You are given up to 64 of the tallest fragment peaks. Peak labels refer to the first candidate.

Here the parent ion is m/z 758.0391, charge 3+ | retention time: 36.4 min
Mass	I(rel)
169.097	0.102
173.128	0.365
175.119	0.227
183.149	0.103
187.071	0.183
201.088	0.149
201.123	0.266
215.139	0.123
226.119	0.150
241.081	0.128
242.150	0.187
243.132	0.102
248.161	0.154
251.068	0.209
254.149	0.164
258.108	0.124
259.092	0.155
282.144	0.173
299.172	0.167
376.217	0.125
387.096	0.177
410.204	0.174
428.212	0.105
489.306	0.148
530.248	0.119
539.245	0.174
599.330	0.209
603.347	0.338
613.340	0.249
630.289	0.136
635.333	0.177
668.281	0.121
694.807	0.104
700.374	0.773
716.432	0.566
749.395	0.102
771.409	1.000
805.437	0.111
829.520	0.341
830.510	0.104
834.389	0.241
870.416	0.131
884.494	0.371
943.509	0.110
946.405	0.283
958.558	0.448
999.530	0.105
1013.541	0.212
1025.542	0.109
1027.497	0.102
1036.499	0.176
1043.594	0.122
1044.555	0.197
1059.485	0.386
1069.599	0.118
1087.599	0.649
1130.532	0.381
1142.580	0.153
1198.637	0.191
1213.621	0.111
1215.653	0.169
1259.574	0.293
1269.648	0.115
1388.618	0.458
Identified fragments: {"175.119": "y(1)", "613.340": "y(5)", "700.374": "y(6)", "771.409": "y(7)", "884.494": "y(8)", "1013.541": "y(9)", "1142.580": "y(10)", "1213.621": "y(11)", "1036.499": "y(18)^2+", "201.123": "b(2)", "946.405": "b(8)", "1059.485": "b(9)", "530.248": "b(9)^2+", "1130.532": "b(10)", "1259.574": "b(11)", "630.289": "b(11)^2+", "1388.618": "b(12)", "694.807": "b(12)^2+", "1027.497": "y(18)-H2O^2+", "173.128": "a(2)", "201.088": "int AE", "215.139": "int LE-CO", "241.081": "int EE-H2O", "243.132": "int LE", "259.092": "int EE"}
Candidates, best first:
- SLESERDELAEELASSTHLR, probability 99%
PTMs: none | Mass error: -1.1 ppm | Explained intensity: 48% | Precursor neutral mass: 2271.095 Da | Order taken from the database: S1-L2, E3-E8, S16-L19

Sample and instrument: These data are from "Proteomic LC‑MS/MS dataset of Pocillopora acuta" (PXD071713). This one is from Pocillopora acuta. Experimental condition: material: whole larvae (pool of 10); time: planula larva. The proteins were cleaved with trypsin. Fragmentation was carried out by HCD, with Q Exactive HF as the instrument.